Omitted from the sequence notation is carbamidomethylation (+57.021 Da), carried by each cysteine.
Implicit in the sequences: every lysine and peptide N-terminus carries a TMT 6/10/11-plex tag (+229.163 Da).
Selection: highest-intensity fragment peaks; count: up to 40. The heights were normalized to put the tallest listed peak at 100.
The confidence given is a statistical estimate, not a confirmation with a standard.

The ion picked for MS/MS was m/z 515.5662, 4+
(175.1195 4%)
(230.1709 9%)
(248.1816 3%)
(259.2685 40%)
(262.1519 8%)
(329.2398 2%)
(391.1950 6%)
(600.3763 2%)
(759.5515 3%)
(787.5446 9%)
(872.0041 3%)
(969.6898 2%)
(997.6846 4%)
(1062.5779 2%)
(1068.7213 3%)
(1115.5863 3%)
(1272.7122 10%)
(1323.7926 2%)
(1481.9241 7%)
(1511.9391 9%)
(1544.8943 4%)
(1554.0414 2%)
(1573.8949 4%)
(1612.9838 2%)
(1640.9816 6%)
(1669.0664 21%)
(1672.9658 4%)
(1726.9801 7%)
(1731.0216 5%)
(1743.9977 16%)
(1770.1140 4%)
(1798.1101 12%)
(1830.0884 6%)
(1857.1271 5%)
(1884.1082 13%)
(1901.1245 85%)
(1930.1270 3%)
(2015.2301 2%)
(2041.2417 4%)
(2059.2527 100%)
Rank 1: VTKPLAQKDESR 99%
Modifications: only the fixed ones
Molecular formula: C82[13C]12H162N21[15N]3O26
Calculated monoisotopic mass: 2058.2406 Da
Mass error: -2.4 ppm
Matched intensity: 47%
Backbone bonds with an ion: 8 of 11
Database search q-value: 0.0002
Taxon: Bacillus subtilis
Labelled peaks: y1 = 175.1195; y2 = 262.1519; y3 = 391.1950; y7 = 1062.5779; y9 = 1272.7122; y11 = 1731.0216; b1 = 329.2398; b3 = 787.5446; b5 = 997.6846; b6 = 1068.7213; b8 = 1554.0414; b9 = 1669.0664; b10 = 1798.1101; a3 = 759.5515; a5 = 969.6898; a10 = 1770.1140; parent = 2059.2527; intact tag = 230.1709

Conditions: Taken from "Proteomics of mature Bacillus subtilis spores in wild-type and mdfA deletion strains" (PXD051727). This one is from Bacillus subtilis PY79. Spores lysed in 8 M urea, reduced with TCEP, alkylated with chloroacetamide, digested with LysC and trypsin, C18 desalted, TMT10plex labelled, high-pH reversed-phase fractionated into 8 fractions; nano-UPLC C18 with Orbitrap Fusion Lumos HCD data-dependent acquisition. Sample conditions: strain: PY79; material: mature spores; extract: high pH reversed-phase peptide fraction; fraction: 7. The protease here was trypsin.